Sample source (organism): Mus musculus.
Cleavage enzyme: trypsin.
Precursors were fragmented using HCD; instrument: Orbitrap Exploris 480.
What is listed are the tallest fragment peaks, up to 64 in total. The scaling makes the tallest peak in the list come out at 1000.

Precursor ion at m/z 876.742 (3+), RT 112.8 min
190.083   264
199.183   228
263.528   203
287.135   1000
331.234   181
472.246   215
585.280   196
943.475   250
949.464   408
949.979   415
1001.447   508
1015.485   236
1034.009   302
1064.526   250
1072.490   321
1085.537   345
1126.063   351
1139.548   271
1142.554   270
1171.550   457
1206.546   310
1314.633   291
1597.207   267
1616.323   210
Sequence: ADLMDRLQAALDNEAGGRPAM[Oxidation]EPGN [90%]
Molecular formula: C106H174N34O40S2 | Explained intensity: 49% | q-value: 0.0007 | Source protein: Heterogeneous nuclear ribonucleoprotein U (Hnrnpu, Q8VEK3) | Residues: 32-56 | Organism: Mus musculus | Observed mass: 2627.204 Da | Specificity: one end was not made by the enzyme | Order taken from the database: A1-Q8, L11-E14, G16-R18, P19-E22, G24-N25
Matched peaks: {"287.135": "y3", "1001.447": "y10", "1171.550": "b22++", "949.464": "b18++", "1085.537": "b10", "1072.490": "y11", "190.083": "y2", "943.475": "b8", "472.246": "b8++"}